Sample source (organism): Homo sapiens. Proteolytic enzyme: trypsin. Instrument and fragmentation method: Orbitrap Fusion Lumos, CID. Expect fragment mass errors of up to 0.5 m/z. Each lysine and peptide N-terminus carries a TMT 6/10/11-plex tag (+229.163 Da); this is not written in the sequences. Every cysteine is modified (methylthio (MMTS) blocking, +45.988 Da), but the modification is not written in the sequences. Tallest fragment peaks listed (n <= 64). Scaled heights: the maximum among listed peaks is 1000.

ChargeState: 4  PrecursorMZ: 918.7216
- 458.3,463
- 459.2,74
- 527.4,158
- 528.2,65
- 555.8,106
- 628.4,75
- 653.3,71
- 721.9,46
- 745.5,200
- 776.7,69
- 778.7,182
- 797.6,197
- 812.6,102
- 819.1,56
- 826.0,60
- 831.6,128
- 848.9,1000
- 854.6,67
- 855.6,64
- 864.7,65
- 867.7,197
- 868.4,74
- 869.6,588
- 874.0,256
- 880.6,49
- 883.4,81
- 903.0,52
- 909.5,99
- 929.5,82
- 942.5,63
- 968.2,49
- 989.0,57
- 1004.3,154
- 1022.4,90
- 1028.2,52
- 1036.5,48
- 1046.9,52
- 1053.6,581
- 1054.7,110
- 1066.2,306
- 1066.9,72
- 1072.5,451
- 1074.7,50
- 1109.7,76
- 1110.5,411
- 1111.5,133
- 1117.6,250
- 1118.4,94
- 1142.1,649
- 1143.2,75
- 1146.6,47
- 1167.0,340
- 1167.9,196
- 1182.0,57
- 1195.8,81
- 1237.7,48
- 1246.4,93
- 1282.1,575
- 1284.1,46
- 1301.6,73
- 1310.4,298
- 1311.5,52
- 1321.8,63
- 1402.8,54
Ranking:
#1 GPSGPP[Oxidation]GP[Oxidation]DGNKGEP[Oxidation]GVVGAVGTAGPSGPSGLPGER - 0.15
#2 GPSGP[Oxidation]P[Oxidation]GPDGNKGEP[Oxidation]GVVGAVGTAGPSGPSGLPGER - 0.15
#3 none of these - 0.70
Positional isomers that this scan does not fully resolve.
Fragment assignments for the leading candidate: 458.3 y4, 459.2 y4 M+1, 527.4 y11^2, 555.8 y12^2, 628.4 y6, 812.6 y8, 869.6 y9, 874.0 y20-H2O^2, 883.4 y20^2, 968.2 y22^2, 1004.3 b17^2, 1036.5 y11-NH3, 1053.6 y11, 1054.7 y11 M+1, 1110.5 y12, 1111.5 y12 M+1, 1117.6 b20^2, 1167.0 b21^2, 1195.8 b22^2, 1246.4 b23^2, 1282.1 b24^2, 1310.4 b25^2, 1321.8 y15-H2O